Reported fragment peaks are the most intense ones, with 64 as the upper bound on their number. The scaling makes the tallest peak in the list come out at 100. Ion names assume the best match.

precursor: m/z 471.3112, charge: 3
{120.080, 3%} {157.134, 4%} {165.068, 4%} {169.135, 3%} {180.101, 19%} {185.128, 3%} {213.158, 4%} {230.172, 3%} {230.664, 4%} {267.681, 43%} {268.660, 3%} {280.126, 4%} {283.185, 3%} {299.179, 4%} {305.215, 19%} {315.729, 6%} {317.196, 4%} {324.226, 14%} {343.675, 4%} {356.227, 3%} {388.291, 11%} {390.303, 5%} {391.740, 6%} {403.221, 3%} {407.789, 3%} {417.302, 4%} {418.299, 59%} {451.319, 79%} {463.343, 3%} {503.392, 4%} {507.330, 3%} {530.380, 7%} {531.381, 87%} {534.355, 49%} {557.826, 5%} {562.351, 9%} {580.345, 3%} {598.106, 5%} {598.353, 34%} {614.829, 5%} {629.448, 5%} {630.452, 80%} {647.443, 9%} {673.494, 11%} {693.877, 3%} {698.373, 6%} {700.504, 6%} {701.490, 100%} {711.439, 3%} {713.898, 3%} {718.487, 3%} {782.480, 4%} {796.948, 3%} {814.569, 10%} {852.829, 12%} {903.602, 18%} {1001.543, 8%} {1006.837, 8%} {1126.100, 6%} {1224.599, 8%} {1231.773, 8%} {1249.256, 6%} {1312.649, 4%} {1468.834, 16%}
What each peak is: y1 (451.32), y2 (598.35), y3 (711.44), y3²⁺ (356.23), y4 (782.48), y4²⁺ (391.74), b1 (418.30), b2 (531.38), b3 (630.45), b4 (701.49), b5 (814.57), y2-CH4SO (534.36), y2-H2O (580.35), y3-CH4SO (647.44), y3-CH4SO²⁺ (324.23), a1 (390.30), a2 (503.39), a4 (673.49), int AL-CO (157.13), int AL (185.13), int IV (213.16), whole tag (305.22)
Potential peptides: {"(tmtpro)-LIVALM(ox)K(tmtpro)": "probable, 95%"}
Mods: a TMTpro tag on the N-terminus, oxidation on M6 and a TMTpro tag on K7 | Formula: C53[13C]14H120N10[15N]4O15S | Theoretical neutral mass: 1410.9129 Da | Error: -0.8 ppm | Precursor neutral mass: 1410.912 Da

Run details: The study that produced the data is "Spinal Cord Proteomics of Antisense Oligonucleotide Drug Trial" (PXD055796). Sample from Homo sapiens. Recorded for this sample: run type: fraction series; material: spinal cord tissue; extract: high-pH reversed-phase peptide fraction; fraction: 62. The enzyme used for digestion was trypsin. Spectra were recorded on Orbitrap Astral using HCD fragmentation.